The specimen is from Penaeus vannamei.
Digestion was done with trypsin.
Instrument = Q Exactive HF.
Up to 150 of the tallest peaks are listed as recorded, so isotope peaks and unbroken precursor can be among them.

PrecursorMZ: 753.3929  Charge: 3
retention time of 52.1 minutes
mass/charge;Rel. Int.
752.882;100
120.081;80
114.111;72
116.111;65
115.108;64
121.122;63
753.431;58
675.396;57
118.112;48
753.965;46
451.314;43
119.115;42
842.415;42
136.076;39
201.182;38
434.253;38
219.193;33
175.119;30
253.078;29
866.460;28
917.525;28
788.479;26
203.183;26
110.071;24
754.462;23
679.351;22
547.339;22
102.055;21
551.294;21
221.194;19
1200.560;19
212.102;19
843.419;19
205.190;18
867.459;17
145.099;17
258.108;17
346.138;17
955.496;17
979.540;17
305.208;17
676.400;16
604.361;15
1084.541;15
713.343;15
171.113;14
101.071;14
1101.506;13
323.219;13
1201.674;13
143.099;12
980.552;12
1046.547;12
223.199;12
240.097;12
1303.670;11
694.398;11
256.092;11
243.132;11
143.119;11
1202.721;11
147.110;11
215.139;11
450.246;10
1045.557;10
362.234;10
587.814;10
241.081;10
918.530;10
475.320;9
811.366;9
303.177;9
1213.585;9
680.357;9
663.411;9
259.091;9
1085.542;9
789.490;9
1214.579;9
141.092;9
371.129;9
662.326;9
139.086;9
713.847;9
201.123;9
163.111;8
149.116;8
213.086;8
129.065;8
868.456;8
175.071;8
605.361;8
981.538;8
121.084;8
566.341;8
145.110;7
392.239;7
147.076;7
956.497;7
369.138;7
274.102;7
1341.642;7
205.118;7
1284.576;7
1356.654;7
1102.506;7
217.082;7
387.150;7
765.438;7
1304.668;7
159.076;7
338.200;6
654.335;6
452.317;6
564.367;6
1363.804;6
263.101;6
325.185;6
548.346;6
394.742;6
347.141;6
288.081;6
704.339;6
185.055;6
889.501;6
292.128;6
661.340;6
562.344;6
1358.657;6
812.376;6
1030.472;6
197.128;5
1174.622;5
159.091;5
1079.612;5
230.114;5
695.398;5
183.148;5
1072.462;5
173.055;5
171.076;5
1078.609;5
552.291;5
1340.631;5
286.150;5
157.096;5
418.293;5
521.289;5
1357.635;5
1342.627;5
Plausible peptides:
* [iTRAQ8plex]-ELQLEQEELYQTFQR 0.99
PTMs: an iTRAQ 8-plex tag on the N-terminus | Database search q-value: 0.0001 | Peptide ends: one end was not made by the enzyme
Labelled peaks: 101.071 = immonium Q | 102.055 = immonium E | 114.111 = reporter ion | 115.108 = reporter ion | 116.111 = reporter ion | 118.112 = reporter ion | 119.115 = reporter ion | 121.122 = reporter ion | 136.076 = immonium Y | 175.119 = y1 | 286.150 = y2-NH3 | 303.177 = y2 | 369.138 = int(EQE-H2O) | 387.150 = int(EQE) | 434.253 = b1 | 450.246 = y3 | 547.339 = b2 | 548.346 = b2 M+1 | 551.294 = y4 | 661.340 = y5-H2O | 662.326 = y5-NH3 | 675.396 = b3 | 676.400 = b3 M+1 | 679.351 = y5 | 680.357 = y5 M+1 | 788.479 = b4 | 842.415 = y6 | 843.419 = y6 M+1 | 917.525 = b5 | 918.530 = b5 M+1 | 955.496 = y7 | 956.497 = y7 M+1 | 1084.541 = y8 | 1085.542 = y8 M+1 | 1174.622 = b7 | 1213.585 = y9 | 1214.579 = y9 M+1 | 1303.670 = b8 | 1304.668 = b8 M+1 | 1341.642 = y10